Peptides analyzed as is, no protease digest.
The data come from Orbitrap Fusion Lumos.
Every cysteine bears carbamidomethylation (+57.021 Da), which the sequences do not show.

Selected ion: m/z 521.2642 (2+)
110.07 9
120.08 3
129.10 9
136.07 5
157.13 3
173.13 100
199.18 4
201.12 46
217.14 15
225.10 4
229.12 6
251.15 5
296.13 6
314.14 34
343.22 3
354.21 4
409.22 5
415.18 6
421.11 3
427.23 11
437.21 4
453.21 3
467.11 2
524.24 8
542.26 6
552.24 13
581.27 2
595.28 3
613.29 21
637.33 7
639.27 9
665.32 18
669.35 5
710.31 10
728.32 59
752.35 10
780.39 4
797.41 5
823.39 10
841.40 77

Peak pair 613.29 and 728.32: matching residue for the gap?
The difference is 115.03, which corresponds to aspartate (D), residue mass 115.03.

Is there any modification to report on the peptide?
Modifications to report: none.

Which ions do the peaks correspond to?
314.14 = y3 +HSA; 427.23 = y4 +I; 542.26 = y5 +D; 613.29 = y6 +A; 728.32 = y7 +D; 841.40 = y8 +L; 201.12 = b2 +SL; 296.13 = y3-H2O; 409.22 = y4-H2O; 524.24 = y5-H2O; 595.28 = y6-H2O; 710.31 = y7-H2O; 823.39 = y8-H2O; 173.13 = a2; 225.10 = internal-HS; 229.12 = internal-LD; 251.15 = internal-IH; 415.18 = internal-LDAD; 437.21 = internal-ADIH; 453.21 = internal-DIHS; 110.07 = imm H

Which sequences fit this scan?
SLLDADIHSA
Chance of being right: 99%
Other possibilities: -

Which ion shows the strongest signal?
That's a2 at m/z 173.13, in other words the first 2 residues (SL), charge 1+, minus CO.

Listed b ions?
b2.

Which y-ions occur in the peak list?
y3, y4, y5, y6, y7 and y8.